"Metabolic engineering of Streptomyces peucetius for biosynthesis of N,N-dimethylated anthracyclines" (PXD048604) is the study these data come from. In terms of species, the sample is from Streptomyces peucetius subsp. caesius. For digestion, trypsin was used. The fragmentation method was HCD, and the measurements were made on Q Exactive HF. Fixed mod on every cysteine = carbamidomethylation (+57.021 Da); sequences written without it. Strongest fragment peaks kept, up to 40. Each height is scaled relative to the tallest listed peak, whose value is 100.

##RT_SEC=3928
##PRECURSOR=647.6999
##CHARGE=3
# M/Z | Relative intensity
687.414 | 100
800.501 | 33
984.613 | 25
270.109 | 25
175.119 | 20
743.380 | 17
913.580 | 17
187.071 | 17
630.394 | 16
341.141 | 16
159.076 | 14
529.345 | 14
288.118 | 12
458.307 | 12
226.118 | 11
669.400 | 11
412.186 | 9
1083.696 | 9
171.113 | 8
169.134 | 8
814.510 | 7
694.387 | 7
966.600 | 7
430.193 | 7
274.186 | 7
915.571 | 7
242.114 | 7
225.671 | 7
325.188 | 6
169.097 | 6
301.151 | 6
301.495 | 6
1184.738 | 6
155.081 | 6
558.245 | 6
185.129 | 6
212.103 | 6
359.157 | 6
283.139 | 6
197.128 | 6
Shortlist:
* DATAAGAAGATVALLGTAALVR	secure
Calculated mass: 1940.0691 Da | Mass error: +4.5 ppm | Explained intensity: 78% | Bonds covered: 16 of 21 | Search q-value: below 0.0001 | From protein: SDR family oxidoreductase (OGH68_24315, A0ABY6IEY5) | Residues: 345-366 | Taxon: Streptomyces peucetius
Assigned peaks: 687.414 y7 | 800.501 y8 | 984.613 y10 | 270.109 b3-H2O | 175.119 y1 | 913.580 y9 | 187.071 b2 | 630.394 y6 | 341.141 b4-H2O | 159.076 a2 | 529.345 y5 | 288.118 b3 | 458.307 y4 | 669.400 y7-H2O | 412.186 b5-H2O | 1083.696 y11 | 171.113 internal VA | 966.600 y10-H2O | 430.193 b5 | 274.186 y2 | 301.151 internal TAAG | 1184.738 y12 | 558.245 b7 | 185.129 internal AL | 359.157 b4